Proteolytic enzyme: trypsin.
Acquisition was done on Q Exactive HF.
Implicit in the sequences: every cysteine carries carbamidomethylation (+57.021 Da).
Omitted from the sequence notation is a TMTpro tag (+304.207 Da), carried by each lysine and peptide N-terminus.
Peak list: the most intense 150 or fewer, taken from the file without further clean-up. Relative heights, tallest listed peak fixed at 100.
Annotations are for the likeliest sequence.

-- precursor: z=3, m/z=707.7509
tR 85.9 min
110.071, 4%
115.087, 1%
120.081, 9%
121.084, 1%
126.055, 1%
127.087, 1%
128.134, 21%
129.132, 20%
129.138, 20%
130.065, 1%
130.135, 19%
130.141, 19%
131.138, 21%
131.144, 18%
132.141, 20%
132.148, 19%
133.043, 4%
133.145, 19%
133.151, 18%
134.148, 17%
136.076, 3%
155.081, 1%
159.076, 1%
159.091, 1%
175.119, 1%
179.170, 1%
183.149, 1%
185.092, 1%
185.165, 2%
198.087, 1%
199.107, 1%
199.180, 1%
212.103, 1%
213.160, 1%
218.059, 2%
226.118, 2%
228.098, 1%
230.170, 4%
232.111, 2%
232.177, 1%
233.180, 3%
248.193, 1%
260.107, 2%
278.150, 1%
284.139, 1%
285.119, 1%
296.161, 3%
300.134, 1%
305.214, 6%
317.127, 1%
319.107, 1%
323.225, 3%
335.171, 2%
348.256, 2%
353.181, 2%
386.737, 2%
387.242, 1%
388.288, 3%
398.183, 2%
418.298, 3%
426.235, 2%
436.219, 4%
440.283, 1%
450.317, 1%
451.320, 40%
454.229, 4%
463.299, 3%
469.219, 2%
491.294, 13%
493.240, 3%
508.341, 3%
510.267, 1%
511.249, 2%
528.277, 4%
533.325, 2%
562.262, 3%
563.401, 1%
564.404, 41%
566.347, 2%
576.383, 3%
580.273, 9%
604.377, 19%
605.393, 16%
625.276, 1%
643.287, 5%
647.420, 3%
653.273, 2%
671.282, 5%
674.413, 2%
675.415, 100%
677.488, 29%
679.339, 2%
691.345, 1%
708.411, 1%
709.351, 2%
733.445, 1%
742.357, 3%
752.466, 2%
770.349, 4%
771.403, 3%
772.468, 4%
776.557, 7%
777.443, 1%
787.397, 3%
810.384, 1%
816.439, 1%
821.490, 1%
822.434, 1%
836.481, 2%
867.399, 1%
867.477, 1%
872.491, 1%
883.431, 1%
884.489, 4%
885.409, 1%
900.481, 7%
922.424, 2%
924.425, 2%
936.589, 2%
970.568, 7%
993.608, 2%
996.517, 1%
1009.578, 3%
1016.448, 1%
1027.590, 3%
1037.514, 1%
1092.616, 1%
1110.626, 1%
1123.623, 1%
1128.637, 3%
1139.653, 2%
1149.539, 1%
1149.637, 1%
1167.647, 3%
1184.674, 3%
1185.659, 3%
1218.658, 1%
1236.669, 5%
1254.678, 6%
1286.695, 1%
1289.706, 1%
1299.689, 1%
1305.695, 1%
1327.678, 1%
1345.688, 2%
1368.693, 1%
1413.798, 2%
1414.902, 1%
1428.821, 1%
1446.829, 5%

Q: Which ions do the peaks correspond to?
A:
675.415	b3
564.404	y2
451.320	y1
677.488	y3
128.134	reporter ion
131.138	reporter ion
132.141	reporter ion
129.138	reporter ion
129.132	reporter ion
604.377	b2
130.141	reporter ion
130.135	reporter ion
133.145	reporter ion
132.148	reporter ion
133.151	reporter ion
131.144	reporter ion
134.148	reporter ion
491.294	b1
970.568	b6
776.557	y4
305.214	cleaved tag
1446.829	y11
133.043	imm C(cam)
454.229	int PPTGT
772.468	b4
647.420	a3
463.299	a1
1185.659	b9
1027.590	b7
296.161	int PPT
1128.637	b8
576.383	a2
1167.647	b9-H2O
1009.578	b7-H2O
232.111	int CV-CO
353.181	int PPTG
993.608	y6
511.249	int PPTGTG
218.059	int GC
936.589	y5
260.107	int CV
1345.688	b10
185.165	int VI-CO
159.076	int TG
317.127	int GCV
278.150	int PPT-H2O
1110.626	b8-H2O
1428.821	y11-H2O
1327.678	b10-H2O
213.160	int VI
159.091	imm W
199.107	int PT
319.107	int TGC

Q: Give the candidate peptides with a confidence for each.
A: WIAPPTGTGCVILK
Confidence: 0.99

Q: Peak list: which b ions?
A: b1, b2, b3, b4, b6, b7, b8, b9 and b10.

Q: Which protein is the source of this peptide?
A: Spondin-1 (Spon1, P35446), residues 147 to 160; number of other genes with the same peptide: 1.

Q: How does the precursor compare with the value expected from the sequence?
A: The theoretical value, m/z 707.7510, yields a relative error of -0.2 ppm.